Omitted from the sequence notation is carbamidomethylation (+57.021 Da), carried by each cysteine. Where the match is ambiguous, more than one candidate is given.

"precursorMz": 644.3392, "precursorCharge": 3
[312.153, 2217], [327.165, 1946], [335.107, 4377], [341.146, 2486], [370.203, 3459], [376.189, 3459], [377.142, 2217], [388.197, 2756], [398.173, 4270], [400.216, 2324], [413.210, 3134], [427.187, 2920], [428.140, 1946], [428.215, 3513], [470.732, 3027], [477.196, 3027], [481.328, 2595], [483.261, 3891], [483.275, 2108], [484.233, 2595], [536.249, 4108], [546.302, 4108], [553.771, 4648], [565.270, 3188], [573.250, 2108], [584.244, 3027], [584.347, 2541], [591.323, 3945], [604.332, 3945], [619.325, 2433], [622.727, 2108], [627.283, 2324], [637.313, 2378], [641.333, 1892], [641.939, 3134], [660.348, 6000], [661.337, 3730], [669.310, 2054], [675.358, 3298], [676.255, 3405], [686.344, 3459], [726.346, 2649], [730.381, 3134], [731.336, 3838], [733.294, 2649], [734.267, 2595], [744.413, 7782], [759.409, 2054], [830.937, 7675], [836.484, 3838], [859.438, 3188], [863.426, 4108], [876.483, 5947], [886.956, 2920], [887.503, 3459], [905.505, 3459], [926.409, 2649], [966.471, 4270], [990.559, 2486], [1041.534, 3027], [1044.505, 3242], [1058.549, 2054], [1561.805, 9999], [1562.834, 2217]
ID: AAQVELDNTLAESNKLSK
Estimated probability: 60%
Neutral mass: 1929.996 Da
Assignments: b4 at 370.203; y12²⁺ at 660.348; y15²⁺ at 830.937; y8-NH3 at 859.438; y8 at 876.483; y14 at 1561.805

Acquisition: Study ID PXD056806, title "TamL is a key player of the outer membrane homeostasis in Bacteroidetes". The sample was sourced from Flavobacterium johnsoniae. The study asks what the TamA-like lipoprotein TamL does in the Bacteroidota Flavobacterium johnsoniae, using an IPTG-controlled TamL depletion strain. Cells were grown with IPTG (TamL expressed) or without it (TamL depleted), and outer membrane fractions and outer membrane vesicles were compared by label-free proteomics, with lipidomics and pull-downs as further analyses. Sample conditions: medium: CYE medium. enzyme=trypsin. The instrument used was timsTOF Pro.